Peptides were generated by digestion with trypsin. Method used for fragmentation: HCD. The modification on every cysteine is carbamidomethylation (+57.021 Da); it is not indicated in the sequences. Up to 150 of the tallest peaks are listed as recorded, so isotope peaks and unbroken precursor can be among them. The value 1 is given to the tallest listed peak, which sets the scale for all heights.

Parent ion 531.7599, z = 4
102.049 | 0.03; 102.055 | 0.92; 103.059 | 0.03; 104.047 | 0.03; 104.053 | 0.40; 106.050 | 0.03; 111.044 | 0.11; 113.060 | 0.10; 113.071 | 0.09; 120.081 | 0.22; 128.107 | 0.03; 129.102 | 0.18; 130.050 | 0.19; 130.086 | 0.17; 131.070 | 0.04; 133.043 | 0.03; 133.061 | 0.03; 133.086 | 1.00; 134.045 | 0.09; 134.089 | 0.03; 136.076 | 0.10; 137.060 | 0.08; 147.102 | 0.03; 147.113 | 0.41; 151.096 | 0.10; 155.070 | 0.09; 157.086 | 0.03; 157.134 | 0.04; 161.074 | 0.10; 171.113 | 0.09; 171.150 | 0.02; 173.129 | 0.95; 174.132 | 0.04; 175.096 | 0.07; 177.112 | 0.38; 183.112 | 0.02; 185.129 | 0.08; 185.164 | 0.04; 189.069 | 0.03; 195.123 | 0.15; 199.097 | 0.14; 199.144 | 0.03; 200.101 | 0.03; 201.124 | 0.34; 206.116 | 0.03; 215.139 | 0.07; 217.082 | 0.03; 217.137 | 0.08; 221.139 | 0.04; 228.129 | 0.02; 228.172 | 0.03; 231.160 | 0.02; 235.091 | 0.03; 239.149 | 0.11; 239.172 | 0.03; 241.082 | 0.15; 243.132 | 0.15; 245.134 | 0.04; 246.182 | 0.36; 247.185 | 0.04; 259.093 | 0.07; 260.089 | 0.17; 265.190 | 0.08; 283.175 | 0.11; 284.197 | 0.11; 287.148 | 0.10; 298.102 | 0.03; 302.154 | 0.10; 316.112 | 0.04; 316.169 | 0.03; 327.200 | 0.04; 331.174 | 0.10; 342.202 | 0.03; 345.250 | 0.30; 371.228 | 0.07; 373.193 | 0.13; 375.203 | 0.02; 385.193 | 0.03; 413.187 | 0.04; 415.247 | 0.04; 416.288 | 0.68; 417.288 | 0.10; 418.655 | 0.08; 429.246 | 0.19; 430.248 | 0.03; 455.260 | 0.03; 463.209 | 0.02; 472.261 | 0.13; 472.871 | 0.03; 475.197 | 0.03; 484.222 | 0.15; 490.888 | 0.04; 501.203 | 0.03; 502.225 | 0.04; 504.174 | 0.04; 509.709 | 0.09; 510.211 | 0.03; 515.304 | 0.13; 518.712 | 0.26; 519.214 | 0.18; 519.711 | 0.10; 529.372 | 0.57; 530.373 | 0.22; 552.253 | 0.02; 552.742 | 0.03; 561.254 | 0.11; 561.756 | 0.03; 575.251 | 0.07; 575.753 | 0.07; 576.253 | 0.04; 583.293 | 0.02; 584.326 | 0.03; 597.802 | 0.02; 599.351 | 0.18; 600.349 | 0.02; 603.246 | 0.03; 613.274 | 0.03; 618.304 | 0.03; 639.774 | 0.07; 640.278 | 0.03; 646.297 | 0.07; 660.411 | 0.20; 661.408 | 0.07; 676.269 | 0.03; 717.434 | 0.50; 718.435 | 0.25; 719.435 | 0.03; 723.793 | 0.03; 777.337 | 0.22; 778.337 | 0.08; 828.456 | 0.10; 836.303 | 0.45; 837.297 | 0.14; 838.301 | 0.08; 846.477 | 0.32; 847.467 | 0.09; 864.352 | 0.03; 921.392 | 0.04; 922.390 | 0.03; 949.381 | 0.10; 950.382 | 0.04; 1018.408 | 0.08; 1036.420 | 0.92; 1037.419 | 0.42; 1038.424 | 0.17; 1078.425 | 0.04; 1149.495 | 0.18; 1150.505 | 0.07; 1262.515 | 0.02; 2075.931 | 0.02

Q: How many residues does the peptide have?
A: Its length is 19 residues.

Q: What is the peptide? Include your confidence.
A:
1. SICREMSGDLEEGMLAVVK (confident)

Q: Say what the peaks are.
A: {"102.055": "imm E", "103.059": "imm E 13C", "104.053": "imm M", "129.102": "y1-H2O", "130.086": "y1-NH3", "133.043": "imm C(cam)", "147.113": "y1", "157.134": "internal LA-CO", "161.074": "internal GM-CO", "171.113": "internal AV", "171.150": "internal VV-CO", "173.129": "y3++", "183.112": "b2-H2O", "185.129": "internal LA", "189.069": "internal GM", "199.144": "internal VV", "201.124": "b2", "215.139": "internal LE-CO", "217.137": "internal ML-CO", "228.172": "y2-H2O", "241.082": "internal EE-H2O", "243.132": "internal LE", "245.134": "internal ML", "246.182": "y2", "247.185": "y2 13C", "259.093": "internal EE", "260.089": "internal SGD", "265.190": "y5++", "284.197": "internal LAV", "298.102": "internal EEG-H2O", "302.154": "internal GML", "316.112": "internal EEG", "316.169": "internal MLA", "345.250": "y3", "373.193": "internal GMLA", "416.288": "y4", "417.288": "y4 13C", "509.709": "b9-H2O++", "510.211": "b9-H2O++ 13C", "518.712": "b9++", "519.214": "b9++ 13C", "519.711": "b9++ 13C2", "529.372": "y5", "530.373": "y5 13C", "575.251": "b10++", "575.753": "b10++ 13C", "576.253": "b10++ 13C2", "618.304": "a5", "639.774": "b11++", "640.278": "b11++ 13C", "646.297": "b5", "660.411": "y6", "661.408": "y6 13C", "717.434": "y7", "718.435": "y7 13C", "719.435": "y7 13C2", "777.337": "b6", "778.337": "b6 13C", "846.477": "y8", "921.392": "b8", "922.390": "b8 13C", "1018.408": "b9-H2O", "1036.420": "b9", "1037.419": "b9 13C", "1038.424": "b9 13C2", "1149.495": "b10", "1150.505": "b10 13C"}

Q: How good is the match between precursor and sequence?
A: Compared with the calculated m/z (531.7588), the error amounts to +2.1 ppm.

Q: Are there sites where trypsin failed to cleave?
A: Yes, 1; the enzyme did not cut after R4.